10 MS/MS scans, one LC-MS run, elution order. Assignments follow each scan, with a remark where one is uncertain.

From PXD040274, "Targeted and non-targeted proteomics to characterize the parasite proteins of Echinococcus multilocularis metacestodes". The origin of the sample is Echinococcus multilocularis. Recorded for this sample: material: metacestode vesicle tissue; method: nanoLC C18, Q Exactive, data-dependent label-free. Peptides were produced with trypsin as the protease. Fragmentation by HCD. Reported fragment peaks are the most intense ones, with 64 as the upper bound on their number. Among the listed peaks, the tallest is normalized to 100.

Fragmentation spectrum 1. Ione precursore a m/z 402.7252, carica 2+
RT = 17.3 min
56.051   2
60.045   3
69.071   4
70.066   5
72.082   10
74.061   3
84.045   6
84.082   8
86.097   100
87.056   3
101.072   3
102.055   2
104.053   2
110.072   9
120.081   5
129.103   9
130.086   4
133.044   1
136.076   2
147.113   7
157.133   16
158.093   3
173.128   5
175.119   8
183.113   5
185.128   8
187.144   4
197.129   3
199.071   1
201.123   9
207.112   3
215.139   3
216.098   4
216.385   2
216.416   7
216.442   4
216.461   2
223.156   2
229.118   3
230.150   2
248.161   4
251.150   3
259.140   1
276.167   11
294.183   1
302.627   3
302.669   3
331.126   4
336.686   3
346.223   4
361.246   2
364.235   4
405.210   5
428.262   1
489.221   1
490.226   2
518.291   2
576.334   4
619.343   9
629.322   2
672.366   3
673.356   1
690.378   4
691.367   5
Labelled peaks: [(86.097, "immonium L/I"), (129.103, "y1-H2O"), (201.123, "a2"), (84.082, "immonium K-NH3"), (147.113, "y1"), (691.367, "y6"), (130.086, "y1-NH3"), (331.126, "internal DTN"), (248.161, "y2"), (576.334, "y5"), (74.061, "immonium T"), (87.056, "immonium N"), (229.118, "b2"), (361.246, "y3"), (230.150, "y2-H2O"), (673.356, "y6-H2O")]
Proposed peptides:
* LDTNLTK	medium, 75%
* none of these	very low, 25%

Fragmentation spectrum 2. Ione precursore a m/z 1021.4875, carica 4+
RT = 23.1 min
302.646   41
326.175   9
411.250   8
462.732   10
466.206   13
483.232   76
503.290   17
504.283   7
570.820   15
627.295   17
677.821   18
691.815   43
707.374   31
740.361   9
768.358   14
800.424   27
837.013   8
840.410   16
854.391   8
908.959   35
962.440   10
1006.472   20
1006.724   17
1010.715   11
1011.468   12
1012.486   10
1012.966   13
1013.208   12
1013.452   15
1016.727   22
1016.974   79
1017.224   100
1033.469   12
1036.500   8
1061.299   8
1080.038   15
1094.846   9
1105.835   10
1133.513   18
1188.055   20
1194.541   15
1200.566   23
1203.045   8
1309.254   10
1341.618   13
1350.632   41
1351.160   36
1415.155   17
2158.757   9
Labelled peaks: none
Proposed peptides: unknown

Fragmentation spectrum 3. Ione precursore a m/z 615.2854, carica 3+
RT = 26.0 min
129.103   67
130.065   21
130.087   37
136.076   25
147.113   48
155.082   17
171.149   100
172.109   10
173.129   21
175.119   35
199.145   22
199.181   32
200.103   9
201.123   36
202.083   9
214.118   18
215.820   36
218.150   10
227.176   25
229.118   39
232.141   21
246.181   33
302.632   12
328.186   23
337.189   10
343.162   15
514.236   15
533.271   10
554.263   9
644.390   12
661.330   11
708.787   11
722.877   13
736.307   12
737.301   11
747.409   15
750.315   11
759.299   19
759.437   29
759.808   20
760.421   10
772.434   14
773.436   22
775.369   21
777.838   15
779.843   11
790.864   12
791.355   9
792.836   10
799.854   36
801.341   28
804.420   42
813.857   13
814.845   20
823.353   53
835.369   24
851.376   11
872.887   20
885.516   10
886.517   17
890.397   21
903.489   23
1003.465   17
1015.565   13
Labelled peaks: [(129.103, "y1-H2O"), (147.113, "y1"), (130.087, "y1-NH3"), (201.123, "y2-NH3"), (813.857, "b13++"), (218.150, "y2")]
Proposed peptides:
* QERC[Carbamidomethyl]ADWARVGHC[Carbamidomethyl]AK	low, 45%
* none of these	low, 55%
Likely interfering peptide: LLLDNGASVDGR [z=2] - y1 175.119, b2 227.176, y2 232.141, y5 533.271, y7 661.330, y8 775.369, y9 890.397

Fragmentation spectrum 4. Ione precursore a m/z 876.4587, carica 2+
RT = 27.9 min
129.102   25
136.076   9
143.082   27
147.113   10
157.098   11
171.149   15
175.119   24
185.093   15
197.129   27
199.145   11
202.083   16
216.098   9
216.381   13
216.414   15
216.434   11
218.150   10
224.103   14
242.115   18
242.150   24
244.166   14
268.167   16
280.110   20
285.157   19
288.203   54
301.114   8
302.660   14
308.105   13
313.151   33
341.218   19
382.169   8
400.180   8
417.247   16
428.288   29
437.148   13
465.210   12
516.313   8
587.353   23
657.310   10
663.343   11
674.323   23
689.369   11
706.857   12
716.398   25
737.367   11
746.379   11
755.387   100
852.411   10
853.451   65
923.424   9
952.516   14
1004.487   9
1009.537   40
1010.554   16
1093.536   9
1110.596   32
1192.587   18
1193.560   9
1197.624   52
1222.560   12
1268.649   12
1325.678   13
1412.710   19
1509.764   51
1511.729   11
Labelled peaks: none
Proposed peptides: not identified

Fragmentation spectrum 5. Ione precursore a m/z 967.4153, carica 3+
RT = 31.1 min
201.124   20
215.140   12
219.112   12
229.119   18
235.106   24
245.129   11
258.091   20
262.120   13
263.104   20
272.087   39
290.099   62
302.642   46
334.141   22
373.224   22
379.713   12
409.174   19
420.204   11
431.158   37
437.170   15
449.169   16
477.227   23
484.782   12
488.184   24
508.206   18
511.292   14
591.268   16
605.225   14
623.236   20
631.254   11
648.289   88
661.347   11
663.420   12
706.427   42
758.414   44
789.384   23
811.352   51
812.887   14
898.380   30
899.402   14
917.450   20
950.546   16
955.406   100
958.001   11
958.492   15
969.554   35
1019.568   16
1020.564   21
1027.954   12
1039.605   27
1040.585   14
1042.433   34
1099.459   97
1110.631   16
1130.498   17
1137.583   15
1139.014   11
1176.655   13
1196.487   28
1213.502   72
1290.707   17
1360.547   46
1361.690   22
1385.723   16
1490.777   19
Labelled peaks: none
Proposed peptides: no confident match

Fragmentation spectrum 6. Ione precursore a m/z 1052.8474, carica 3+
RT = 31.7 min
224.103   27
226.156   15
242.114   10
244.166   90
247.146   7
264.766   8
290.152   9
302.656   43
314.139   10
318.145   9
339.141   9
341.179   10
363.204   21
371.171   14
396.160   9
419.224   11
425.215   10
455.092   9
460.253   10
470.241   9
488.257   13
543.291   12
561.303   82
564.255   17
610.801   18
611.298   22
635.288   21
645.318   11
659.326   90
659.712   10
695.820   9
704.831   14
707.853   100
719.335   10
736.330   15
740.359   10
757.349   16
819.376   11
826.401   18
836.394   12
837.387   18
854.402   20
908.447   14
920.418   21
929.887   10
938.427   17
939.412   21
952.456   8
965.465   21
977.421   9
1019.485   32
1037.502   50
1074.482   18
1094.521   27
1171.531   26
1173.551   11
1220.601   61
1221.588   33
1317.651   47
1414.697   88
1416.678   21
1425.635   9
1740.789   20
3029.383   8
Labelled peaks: none
Proposed peptides: no peptide assigned

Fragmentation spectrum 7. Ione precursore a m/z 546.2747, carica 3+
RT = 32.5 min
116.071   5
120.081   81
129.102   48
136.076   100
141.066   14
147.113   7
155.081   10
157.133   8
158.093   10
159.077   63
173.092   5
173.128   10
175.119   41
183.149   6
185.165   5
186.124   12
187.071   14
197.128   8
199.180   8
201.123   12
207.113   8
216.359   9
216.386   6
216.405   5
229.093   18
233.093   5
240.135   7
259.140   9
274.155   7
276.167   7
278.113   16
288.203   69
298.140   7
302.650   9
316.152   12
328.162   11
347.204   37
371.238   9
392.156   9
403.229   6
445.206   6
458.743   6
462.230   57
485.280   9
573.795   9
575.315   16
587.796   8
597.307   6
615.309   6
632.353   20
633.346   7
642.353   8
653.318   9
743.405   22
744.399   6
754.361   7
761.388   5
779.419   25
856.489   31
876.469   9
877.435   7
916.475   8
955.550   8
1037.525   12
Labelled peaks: none
Proposed peptides: no reliable match
Seems to contain ions of: LSDIKDVEHHMPGFLDATR [z=4] - y1 175.119, b2 201.123, y2 276.167, b3 316.152, y3 347.204, y4 462.230, y5 575.315, b9 1037.525

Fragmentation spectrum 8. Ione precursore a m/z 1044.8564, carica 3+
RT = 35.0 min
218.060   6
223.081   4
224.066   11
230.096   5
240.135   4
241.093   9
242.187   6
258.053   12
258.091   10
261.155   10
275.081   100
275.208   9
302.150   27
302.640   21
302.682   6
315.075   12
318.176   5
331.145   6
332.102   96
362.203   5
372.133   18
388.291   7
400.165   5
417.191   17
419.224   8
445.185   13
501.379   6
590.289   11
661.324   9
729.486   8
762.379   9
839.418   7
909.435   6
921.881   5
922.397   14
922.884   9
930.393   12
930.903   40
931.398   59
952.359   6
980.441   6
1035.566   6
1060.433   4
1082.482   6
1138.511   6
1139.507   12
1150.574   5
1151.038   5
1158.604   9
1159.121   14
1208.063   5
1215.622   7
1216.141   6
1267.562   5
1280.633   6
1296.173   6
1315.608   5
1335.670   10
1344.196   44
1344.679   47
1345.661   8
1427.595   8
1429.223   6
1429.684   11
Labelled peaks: none
Proposed peptides: no confident match

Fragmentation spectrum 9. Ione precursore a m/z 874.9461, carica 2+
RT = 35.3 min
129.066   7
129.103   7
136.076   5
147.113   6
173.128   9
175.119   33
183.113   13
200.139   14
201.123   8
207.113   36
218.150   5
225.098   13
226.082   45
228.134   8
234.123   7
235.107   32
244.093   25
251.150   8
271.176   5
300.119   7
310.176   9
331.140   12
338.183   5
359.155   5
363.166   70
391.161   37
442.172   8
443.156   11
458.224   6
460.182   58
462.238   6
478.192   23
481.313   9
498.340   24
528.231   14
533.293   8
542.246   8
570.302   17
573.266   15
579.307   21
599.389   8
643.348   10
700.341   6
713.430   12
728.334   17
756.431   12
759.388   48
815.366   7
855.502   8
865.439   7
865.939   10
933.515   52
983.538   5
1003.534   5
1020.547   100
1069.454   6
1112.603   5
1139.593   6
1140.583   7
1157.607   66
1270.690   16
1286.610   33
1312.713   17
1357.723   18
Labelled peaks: none
Proposed peptides: unknown
Seems to contain ions of: SFQVPSDIDPESLDAK [z=2] - y1 147.113, y2 218.150, b2 235.107, b3 363.166, b4 462.238, y5 533.293, y7 759.388, y12 1286.610

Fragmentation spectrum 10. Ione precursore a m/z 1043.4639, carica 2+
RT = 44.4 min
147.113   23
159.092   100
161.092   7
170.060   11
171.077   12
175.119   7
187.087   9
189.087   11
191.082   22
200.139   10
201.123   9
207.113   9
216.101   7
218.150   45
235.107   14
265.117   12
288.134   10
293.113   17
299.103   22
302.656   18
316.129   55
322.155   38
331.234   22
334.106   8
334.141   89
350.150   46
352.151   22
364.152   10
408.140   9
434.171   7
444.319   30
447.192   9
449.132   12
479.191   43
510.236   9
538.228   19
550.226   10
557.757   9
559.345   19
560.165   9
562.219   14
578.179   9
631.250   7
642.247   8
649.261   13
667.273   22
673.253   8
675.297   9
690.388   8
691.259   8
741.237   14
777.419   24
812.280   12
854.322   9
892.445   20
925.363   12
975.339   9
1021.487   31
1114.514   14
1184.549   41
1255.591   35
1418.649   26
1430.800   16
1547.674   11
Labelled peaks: none
Proposed peptides: no confident match
Seems to contain ions of: STYWEYAYEDSMDLIAK [z=2] - y1 147.113, b2 189.087, y2 218.150, y3 331.234, b3 352.151, y4 444.319, b4 538.228, y5 559.345, b5 667.273, y6 690.388, y7 777.419, y8 892.445, y9 1021.487, y10 1184.549, y11 1255.591, y12 1418.649